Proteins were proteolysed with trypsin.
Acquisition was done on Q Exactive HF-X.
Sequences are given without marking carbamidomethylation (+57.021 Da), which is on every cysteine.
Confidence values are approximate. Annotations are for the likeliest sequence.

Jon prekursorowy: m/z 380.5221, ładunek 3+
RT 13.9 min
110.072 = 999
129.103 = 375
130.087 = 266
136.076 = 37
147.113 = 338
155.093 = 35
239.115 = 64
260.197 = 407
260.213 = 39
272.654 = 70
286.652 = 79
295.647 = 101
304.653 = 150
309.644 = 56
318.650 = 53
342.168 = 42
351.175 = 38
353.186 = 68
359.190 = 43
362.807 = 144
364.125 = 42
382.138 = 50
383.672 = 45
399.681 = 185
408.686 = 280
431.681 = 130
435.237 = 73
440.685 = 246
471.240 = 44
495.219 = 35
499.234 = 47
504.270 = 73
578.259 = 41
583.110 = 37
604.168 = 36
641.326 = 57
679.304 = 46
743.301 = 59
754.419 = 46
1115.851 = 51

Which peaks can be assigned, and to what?
147.113 is y1, 260.197 is y2, 504.270 is y4, 641.326 is y5, 239.115 is b2, 499.234 is b4, 318.650 is b5^2, 440.685 is b7^2, 129.103 is y1-H2O, 130.087 is y1-NH3, 435.237 is b4-CH4SO, 309.644 is b5-H2O^2, 431.681 is b7-H2O^2, 471.240 is a4, 359.190 is p-CH4SO^3, 364.125 is int. HED-H2O, 382.138 is int. HED, 495.219 is int. LHED, 110.072 is immonium H

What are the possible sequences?
HTM(ox)LHEDLK 0.99

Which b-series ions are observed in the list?
b2, b4, b5 and b7.

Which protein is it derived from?
Citrate synthase 1 (gltA2, P9WPD5, Mycobacterium tuberculosis), residues 113 to 121.

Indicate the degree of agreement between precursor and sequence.
From the calculated m/z, 380.5220, an error of +0.3 ppm follows.

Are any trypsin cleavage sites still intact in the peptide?
No, none.